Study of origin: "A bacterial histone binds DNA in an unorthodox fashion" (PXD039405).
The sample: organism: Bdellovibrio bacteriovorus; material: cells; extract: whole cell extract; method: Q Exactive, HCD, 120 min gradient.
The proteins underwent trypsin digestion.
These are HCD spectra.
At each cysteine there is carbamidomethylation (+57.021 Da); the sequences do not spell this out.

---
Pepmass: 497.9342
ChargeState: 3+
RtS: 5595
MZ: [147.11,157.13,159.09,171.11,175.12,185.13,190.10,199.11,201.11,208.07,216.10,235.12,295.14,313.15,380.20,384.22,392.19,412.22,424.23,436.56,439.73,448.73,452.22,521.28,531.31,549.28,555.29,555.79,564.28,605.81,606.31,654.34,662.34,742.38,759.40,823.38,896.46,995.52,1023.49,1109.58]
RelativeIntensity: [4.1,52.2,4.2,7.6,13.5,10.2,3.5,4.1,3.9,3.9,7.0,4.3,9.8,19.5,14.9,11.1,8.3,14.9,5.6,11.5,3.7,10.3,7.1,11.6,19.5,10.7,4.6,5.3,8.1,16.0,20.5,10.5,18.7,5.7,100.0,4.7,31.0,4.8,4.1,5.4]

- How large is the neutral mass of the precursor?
  A neutral mass of 1490.781 Da follows from (m/z − 1.00728) × 3.

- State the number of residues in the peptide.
  The peptide is 13 residues long.

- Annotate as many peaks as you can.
  y1 175.12, y4 531.31, y5 662.34, y6 759.40, y6^2 380.20, y7 896.46, y7^2 448.73, y8 995.52, y9 1109.58, y9^2 555.29, y10^2 605.81, y11^2 654.34, y11^3 436.56, b2 185.13, y6-17 742.38, a2 157.13, int PT-28 171.11, int PT 199.11, int TN 216.10, int HP 235.12, int PTN-18 295.14, int PTN 313.15, int PTNV 412.22, int TNVH 452.22, int PTNVH 549.28, Imm-W 159.09, y9^2+i 555.79, y10^2+i 606.31

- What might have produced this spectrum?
  1. AIPTNVHPMGWLR | 0.99